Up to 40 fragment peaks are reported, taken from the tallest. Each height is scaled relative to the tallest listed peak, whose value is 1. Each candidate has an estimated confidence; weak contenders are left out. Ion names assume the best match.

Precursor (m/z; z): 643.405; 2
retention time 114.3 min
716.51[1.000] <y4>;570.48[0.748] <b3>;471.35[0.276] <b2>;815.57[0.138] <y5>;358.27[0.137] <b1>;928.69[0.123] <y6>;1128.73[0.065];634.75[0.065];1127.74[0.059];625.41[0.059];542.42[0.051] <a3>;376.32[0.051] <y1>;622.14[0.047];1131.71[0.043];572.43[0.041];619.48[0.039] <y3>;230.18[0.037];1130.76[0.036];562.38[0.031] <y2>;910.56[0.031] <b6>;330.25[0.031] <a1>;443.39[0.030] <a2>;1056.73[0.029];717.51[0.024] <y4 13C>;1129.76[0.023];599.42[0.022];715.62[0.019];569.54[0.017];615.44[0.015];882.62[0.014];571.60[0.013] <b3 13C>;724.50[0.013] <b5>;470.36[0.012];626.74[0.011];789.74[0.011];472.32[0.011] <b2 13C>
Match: [TMT6plex]-QLVPGWK[TMT6plex]
Conf.: 0.99
Modifications: a TMT 6/10/11-plex tag on the N-terminus and a TMT 6/10/11-plex tag on K7 | Elemental formula: C56[13C]8H102N12[15N]2O13 | Bonds covered: 6 of 6 | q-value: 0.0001 | Organism: Homo sapiens | Order taken from the database: none

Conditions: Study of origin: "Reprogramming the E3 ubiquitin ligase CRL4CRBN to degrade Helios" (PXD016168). The sample was prepared from Homo sapiens. The sample: run type: fraction series; strain: Jurkat; material: cells; health: T-cell acute lymphoblastic leukemia cell line; time: 4 hours; tmt channels: vehicle (DMSO) x3, ALV1 1 µM, ALV2 1 µM; fraction: 21. Digestion protease: trypsin. These are CID spectra acquired on Orbitrap Fusion Lumos. Expect fragment mass errors of up to 0.5 m/z.